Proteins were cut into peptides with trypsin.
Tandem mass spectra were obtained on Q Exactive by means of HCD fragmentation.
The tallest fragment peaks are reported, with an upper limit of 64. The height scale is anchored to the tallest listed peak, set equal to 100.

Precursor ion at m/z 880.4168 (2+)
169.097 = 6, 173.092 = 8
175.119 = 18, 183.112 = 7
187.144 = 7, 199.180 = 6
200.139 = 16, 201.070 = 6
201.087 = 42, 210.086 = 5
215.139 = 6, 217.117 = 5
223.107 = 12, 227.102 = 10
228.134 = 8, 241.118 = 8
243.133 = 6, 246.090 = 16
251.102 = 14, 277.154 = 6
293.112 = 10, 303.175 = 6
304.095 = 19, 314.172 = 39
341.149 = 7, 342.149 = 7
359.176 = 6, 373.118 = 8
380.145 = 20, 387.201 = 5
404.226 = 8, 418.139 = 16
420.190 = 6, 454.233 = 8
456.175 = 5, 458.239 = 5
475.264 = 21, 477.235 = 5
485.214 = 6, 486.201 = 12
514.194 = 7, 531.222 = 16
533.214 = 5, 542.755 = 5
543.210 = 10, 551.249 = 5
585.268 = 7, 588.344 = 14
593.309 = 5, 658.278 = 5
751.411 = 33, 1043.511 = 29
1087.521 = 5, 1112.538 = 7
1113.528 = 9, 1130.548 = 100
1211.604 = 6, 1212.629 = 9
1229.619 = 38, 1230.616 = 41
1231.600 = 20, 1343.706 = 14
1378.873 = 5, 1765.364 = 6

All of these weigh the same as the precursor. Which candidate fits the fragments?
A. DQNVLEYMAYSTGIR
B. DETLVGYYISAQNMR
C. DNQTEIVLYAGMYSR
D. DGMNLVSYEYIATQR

It's D: DGMNLVSYEYIATQR. A count of matched b and y ions gives 1 for A, 1 for B, 1 for C and 12 for D.

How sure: 99%
Annotation: 173.09 is internal-AT, 175.12 is y1, 200.14 is internal-NL-CO, 223.11 is internal-SY-CO, 228.13 is internal-NL, 246.09 is internal-MN, 251.10 is internal-SY, 277.15 is internal-YI, 293.11 is internal-YE, 303.18 is y2, 304.10 is b3, 359.18 is internal-MNL, 380.15 is internal-SYE, 387.20 is y3-NH3, 404.23 is y3, 418.14 is b4, 456.18 is internal-YEY, 458.24 is y4-NH3, 475.26 is y4, 477.24 is internal-EYIA, 514.19 is b5-NH3, 531.22 is b5, 543.21 is internal-SYEY, 588.34 is y5, 751.41 is y6, 1043.51 is y8, 1112.54 is y9-H2O, 1113.53 is y9-NH3, 1130.55 is y9, 1211.60 is y10-H2O, 1229.62 is y10, 1230.62 is y10 M+1